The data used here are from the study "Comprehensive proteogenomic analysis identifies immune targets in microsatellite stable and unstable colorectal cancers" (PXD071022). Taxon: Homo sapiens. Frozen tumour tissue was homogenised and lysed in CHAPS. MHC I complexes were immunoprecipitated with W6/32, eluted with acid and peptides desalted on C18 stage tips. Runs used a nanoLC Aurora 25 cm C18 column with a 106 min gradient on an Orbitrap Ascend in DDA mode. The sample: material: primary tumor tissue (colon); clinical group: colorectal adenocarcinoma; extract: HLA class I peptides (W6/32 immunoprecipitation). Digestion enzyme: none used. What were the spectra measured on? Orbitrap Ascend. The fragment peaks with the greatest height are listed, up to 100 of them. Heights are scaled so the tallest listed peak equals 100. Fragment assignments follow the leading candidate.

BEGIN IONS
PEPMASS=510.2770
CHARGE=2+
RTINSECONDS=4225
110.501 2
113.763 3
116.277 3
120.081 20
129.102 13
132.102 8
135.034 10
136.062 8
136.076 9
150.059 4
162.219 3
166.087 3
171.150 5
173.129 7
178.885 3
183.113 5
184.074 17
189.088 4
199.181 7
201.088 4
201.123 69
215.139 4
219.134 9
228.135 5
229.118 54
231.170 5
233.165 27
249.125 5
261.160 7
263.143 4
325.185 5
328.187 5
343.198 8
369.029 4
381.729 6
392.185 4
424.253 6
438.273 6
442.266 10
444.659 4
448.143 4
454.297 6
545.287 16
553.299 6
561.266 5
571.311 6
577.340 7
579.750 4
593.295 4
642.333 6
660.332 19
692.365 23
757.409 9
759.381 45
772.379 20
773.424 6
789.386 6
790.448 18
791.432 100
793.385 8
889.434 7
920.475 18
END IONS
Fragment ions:
y1 132.102
a2 201.123
b2 229.118
y2 263.143
b3 328.187
int. VDK 343.198
int. VDKV 442.266
b5-H2O 553.299
b5 571.311
y5 577.340
y6 692.365
b7 757.409
y7-H2O 773.424
y7 791.432
y8 920.475
Putative IDs:
- VEVDKVSML: firm
Molecular formula: C44H78N10O15S; Monoisotopic mass: 1018.5369 Da; Precursor error: +2.5 ppm; Matched intensity: 46%; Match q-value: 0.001; Protein's organism: Homo sapiens; Measured neutral mass: 1018.539 Da